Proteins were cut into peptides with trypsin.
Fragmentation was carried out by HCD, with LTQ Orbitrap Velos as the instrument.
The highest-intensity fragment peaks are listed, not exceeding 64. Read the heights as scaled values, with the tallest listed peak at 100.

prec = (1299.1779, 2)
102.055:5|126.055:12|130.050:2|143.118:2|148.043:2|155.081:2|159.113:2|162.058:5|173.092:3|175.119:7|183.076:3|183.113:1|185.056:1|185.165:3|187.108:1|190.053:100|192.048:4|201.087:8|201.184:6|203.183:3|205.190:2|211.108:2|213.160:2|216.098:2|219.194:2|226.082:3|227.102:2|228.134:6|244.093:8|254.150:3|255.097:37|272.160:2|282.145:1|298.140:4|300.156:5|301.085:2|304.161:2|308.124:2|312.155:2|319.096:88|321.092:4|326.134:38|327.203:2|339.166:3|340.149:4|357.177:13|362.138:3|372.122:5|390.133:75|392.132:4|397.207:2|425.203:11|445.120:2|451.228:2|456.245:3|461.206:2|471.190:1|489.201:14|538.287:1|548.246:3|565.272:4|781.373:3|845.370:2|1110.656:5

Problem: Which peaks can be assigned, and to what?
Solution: {"E immonium": 102.06, "VS-CO internal": 159.11, "a1": 162.06, "EA-CO internal": 173.09, "y1": 175.12, "EA-H2O internal": 183.08, "VL-CO internal": 185.17, "VS internal": 187.11, "b1": 190.05, "EA internal": 201.09, "VL internal": 213.16, "NE-CO internal": 216.10, "NE-H2O internal": 226.08, "LN internal": 228.13, "NE internal": 244.09, "b2-CH4SO": 255.10, "EAV-H2O internal": 282.15, "EAV internal": 300.16, "b2-H2O": 301.09, "y2": 304.16, "b2": 319.10, "b3-CH4SO": 326.13, "VLN internal": 327.20, "LNE-H2O internal": 339.17, "LNE internal": 357.18, "a3": 362.14, "b3-H2O": 372.12, "b3": 390.13, "b4-CH4SO": 425.20, "y3": 451.23, "VLNE internal": 456.25, "a4": 461.21, "b4-H2O": 471.19, "b4": 489.20, "b5-CH4SO": 538.29, "y4-NH3": 548.25, "y4": 565.27, "b7-CH4SO": 781.37, "b7": 845.37, "y6": 1110.66}

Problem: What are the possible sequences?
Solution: [+42.0106]-M[+15.9949]EAVLNELVSVEDLK[+304.2054]NFER
ID confidence: 99%

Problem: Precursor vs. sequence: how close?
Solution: Expected m/z 1299.1753; deviation +2.0 ppm.

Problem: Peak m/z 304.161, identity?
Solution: That peak, m/z 304.161, is y2: the last 2 residues (ER), charge 1+.

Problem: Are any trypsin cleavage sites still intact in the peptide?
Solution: Cleavage was missed after K15, for a total of 1.